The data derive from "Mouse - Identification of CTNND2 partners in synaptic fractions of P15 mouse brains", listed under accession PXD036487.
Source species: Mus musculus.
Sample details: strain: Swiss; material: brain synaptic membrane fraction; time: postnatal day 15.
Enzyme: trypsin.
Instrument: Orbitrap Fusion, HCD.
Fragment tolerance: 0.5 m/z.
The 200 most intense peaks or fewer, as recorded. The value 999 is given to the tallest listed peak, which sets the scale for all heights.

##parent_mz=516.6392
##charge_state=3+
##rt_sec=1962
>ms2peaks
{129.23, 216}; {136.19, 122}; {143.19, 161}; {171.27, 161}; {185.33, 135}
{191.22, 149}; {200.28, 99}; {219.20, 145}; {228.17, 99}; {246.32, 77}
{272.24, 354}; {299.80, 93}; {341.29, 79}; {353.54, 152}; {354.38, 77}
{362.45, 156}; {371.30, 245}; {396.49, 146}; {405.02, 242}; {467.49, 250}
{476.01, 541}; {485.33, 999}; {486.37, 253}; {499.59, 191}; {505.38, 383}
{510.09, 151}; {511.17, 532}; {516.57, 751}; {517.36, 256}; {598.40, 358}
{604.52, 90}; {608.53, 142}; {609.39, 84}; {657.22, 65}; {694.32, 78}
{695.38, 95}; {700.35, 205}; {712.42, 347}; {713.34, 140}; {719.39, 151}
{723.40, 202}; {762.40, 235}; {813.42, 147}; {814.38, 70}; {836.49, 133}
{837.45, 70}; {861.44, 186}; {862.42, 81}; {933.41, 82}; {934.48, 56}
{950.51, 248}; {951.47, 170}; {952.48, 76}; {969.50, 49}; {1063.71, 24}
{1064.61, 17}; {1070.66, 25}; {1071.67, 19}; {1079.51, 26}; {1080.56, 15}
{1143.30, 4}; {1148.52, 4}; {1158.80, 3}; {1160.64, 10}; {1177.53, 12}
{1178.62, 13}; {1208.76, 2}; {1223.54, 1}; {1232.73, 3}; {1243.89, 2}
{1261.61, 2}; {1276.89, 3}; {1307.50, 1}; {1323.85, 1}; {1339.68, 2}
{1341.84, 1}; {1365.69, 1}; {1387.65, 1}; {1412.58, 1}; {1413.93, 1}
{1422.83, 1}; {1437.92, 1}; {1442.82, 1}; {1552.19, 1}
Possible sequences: {"KLVHTGSLNINVPR": 0.99}
PTMs: none | Calculated mass: 1546.8944 Da | Error: +0.9 ppm | From protein: 3',5'-cyclic-AMP phosphodiesterase 4A (Pde4a, O89084) | Protein's organism: Mus musculus | Measured neutral mass: 1546.896 Da
Annotation: 171.27 [b3++], 272.24 [y2+], 299.80 [y5++], 341.29 [b3+], 362.45 [b7++], 371.30 [y3+], 476.01 [b9++], 485.33 [y4+], 486.37 [y4+ isotope], 598.40 [y5+], 604.52 [y11++], 694.32 [y6-H2O+], 695.38 [y6-NH3+], 712.42 [y6+], 713.34 [y6+ isotope], 723.40 [b7+], 836.49 [b8+], 837.45 [b8+ isotope], 950.51 [b9+], 951.47 [b9+ isotope], 969.50 [y9+], 1063.71 [b10+], 1064.61 [b10+ isotope], 1070.66 [y10+], 1071.67 [y10+ isotope]